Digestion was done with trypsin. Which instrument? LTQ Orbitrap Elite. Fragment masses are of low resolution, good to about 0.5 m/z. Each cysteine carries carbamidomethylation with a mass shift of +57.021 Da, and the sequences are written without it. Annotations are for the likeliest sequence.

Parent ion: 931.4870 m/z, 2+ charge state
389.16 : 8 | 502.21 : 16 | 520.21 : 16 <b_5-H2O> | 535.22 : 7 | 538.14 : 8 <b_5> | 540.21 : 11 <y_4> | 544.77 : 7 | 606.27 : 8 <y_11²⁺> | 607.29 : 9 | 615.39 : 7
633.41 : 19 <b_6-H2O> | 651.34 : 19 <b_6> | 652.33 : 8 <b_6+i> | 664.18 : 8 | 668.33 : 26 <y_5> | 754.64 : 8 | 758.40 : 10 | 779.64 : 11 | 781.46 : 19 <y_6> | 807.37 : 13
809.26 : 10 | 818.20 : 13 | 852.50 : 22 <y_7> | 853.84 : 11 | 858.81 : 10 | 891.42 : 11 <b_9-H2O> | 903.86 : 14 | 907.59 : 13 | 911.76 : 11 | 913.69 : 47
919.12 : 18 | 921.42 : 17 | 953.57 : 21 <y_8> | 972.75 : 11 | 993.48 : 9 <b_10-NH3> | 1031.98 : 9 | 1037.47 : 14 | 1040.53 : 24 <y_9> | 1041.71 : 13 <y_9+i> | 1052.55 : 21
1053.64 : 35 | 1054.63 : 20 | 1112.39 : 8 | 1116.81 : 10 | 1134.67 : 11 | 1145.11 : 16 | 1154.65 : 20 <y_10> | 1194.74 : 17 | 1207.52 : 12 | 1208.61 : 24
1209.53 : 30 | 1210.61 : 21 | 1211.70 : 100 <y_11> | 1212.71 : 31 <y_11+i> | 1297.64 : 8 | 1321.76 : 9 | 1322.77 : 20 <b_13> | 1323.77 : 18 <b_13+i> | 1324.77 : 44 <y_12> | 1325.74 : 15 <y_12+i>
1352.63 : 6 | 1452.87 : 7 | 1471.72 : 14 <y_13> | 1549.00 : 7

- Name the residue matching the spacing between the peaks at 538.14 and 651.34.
  A residue mass of 113.08, that of leucine or isoleucine (L/I), matches the observed gap of 113.20.

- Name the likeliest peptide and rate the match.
  M(+15.99)AATFIGNSTAIQELFK(+4.03) (confident)

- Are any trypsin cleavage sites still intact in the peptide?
  Missed cleavages: none.

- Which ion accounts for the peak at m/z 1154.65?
  The signal at m/z 1154.65 is annotated y_10: the last 10 residues (NSTAIQELFK), charge 1+.

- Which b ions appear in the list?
  b5, b6 and b13.

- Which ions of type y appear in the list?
  y4, y5, y6, y7, y8, y9, y10, y11, y12 and y13.